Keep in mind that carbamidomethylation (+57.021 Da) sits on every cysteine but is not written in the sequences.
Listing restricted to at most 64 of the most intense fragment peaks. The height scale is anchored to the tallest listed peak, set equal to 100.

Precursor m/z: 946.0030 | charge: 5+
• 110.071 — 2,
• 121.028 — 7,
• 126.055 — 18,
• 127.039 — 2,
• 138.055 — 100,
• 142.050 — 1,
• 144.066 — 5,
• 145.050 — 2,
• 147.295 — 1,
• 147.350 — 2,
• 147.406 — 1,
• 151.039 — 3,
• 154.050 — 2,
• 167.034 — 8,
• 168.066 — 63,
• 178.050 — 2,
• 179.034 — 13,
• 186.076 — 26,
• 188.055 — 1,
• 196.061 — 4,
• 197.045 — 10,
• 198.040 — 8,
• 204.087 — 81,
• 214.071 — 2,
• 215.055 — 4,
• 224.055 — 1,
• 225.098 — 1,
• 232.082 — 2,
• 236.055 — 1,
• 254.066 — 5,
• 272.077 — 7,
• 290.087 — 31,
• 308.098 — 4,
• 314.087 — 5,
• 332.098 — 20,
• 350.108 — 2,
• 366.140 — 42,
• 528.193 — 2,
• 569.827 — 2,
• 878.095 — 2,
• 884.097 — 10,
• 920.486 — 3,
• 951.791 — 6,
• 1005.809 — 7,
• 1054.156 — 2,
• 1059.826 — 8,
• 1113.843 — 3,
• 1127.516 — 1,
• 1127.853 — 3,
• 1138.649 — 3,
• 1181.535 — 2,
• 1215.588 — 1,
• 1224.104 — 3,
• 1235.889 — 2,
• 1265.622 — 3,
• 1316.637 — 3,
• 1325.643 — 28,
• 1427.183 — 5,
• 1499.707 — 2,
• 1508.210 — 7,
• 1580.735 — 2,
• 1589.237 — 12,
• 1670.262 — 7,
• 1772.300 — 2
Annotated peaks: none made
ID: not identified
Measured neutral mass: 4724.979 Da

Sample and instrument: The sample is from Mus musculus. The digest was prepared with trypsin. Precursors were fragmented using HCD.